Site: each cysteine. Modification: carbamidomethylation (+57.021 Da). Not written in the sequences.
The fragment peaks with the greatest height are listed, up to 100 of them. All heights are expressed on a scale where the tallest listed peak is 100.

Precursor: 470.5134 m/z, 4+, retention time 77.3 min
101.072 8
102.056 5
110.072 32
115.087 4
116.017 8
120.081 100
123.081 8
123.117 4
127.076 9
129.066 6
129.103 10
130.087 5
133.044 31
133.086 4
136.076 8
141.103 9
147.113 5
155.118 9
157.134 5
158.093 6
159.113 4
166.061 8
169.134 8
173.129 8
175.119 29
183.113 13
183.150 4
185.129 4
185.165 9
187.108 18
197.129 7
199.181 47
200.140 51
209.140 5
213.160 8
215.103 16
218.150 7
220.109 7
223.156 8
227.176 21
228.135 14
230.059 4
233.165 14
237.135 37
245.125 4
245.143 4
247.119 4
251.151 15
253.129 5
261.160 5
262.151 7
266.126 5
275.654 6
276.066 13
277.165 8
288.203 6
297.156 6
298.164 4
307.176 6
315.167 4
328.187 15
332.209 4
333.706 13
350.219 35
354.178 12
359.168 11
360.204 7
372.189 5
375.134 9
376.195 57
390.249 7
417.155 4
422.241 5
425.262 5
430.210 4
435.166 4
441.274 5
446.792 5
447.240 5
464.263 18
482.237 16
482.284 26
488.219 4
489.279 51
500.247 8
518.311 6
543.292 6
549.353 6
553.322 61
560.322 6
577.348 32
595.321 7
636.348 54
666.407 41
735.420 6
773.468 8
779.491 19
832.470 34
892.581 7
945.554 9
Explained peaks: imm Q 101.072 | a1 102.056 | imm H 110.072 | imm C(cam) 133.044 | y1-17 158.093 | y1 175.119 | internal-AGH 266.126 | y5^2 277.165 | y2 288.203 | b4-18^2 298.164 | internal-DVL 328.187 | y6^2 333.706 | b2-18 354.178 | b2 372.189 | internal-CDV 375.134 | y7^2 390.249 | y3 425.262 | internal-DVLL 441.274 | y8^2 446.792 | b3-18 482.237 | y4 482.284 | internal-LCDV 488.219 | b3 500.247 | y5 553.322 | b4-18 595.321 | y6 666.407 | y7 779.491 | y8 892.581
Assignment: EK(gg)QLCDVLLIAGHLR - confident, 99%
Mods: a diglycine remnant of ubiquitin on K2
Precursor error: +5.3 ppm
Intensity explained: 29%
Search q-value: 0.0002
From protein: Kelch-like protein 4 (KLHL4, Q9C0H6)
Protein positions: 178-192
Taxon: Homo sapiens
Observed mass: 1878.024 Da
Probably co-isolated: NIVHLPVFLNSR (3+, m/z 470.28): b2 228.135 | y2 262.151 | y3 376.195 | b4 464.263 | y4 489.279 | b5 577.348 | y5 636.348 | y6 735.420 | b7 773.468 | y7 832.470 | y8 945.554

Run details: Source organism: Homo sapiens. Recorded for this sample: strain: U2OS; material: cells; treatment: MG132 (proteasome inhibitor); dose: 10 µM; time: 4 h; medium: DMEM with 10% fetal bovine serum; extract: diGly (K-ε-GG) antibody enrichment; fraction: pool P1. The digestion used trypsin. These are HCD spectra acquired on Q Exactive.